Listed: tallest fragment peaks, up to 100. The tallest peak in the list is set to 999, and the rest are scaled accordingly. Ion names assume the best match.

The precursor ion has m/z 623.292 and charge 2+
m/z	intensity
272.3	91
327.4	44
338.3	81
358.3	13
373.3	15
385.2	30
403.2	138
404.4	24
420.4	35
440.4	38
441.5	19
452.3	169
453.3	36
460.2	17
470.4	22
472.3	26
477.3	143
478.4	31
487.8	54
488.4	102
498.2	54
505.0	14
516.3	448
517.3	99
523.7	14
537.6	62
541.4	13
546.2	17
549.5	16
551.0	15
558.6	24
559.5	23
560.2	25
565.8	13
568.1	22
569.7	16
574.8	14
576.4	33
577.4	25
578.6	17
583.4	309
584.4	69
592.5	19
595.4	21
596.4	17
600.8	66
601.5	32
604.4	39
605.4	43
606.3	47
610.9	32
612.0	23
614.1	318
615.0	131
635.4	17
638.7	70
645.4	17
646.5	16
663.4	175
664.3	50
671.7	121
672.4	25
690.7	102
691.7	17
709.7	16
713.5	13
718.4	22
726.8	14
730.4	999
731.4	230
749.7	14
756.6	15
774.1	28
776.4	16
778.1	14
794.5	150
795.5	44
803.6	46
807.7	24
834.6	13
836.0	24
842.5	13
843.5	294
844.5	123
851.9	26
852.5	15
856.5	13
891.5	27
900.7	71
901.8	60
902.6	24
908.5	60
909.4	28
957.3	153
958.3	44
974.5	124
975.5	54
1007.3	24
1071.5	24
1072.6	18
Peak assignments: 272.3: b3+, 338.3: y2+, 385.2: b4-H2O+, 403.2: b4+, 404.4: b4+ isotope, 452.3: y3+, 453.3: y3+ isotope, 487.8: y7++, 516.3: b5+, 517.3: b5+ isotope, 583.4: y4+, 584.4: y4+ isotope, 614.1: precursor-H2O++, 663.4: b6+, 664.3: b6+ isotope, 730.4: y5+, 731.4: y5+ isotope, 794.5: b7+, 795.5: b7+ isotope, 843.5: y6+, 844.5: y6+ isotope, 891.5: b8-NH3+, 908.5: b8+, 909.4: b8+ isotope, 974.5: y7+, 975.5: y7+ isotope, 1071.5: b9+, 1072.6: b9+ isotope
Peptide call: GDVMIFMNYR
Confidence: 99%
Modifications: none; Molecular formula: C55H84N14O15S2; Monoisotopic mass: 1244.5682 Da; Share of listed intensity explained: 63%; Bond coverage: 7 of 9; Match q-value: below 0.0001; Neutral mass: 1244.569 Da; Order not shown by the fragments: G1-V3

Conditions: Species in the dataset: Bathymodiolus thermophilus and Bathymodiolus azoricus. Conditions of this sample: material: gill tissue. The digest was prepared with trypsin. MS2 resolution: low (0.5 m/z tolerance).